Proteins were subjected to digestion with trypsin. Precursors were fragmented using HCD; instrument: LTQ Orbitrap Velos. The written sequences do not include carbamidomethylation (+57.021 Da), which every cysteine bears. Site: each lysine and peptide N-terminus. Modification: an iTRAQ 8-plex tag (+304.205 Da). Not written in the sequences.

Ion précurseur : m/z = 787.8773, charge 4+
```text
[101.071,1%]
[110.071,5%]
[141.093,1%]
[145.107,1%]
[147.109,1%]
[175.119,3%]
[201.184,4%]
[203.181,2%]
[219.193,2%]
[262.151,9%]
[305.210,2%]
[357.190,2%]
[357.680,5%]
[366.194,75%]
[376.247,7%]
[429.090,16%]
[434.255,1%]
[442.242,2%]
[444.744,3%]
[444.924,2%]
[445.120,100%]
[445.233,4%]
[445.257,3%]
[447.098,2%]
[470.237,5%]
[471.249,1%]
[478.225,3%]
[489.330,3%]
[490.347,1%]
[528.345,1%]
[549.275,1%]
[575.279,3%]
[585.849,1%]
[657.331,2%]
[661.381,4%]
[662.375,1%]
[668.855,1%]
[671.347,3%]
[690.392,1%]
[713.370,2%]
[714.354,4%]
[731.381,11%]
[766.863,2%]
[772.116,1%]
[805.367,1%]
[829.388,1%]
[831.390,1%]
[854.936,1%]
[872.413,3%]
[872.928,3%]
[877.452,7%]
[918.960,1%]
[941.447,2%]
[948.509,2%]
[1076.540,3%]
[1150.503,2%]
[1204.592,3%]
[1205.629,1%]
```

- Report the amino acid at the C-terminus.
  Arginine, i.e. R.

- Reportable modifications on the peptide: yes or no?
  Yes, record oxidation on M11.

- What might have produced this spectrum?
  ALGDTDAQQHM[Oxidation]QGVQETATDPRSESR
Reliability: confident
Not ruled out: none

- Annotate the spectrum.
  101.071: imm. Q
110.071: imm. H
175.119: y1
262.151: y2
305.210: tag ion
357.190: y6-H2O^2
357.680: y6-NH3^2
366.194: y6^2
376.247: b1
470.237: internal TDPR
478.225: y4
489.330: b2
528.345: b3-H2O
661.381: b4
662.375: b4 isotope
671.347: b10^2
713.370: y6-H2O
714.354: y6-NH3
731.381: y6
766.863: y14^2
829.388: y7-NH3
877.452: b6
948.509: b7
1076.540: b8
1204.592: b9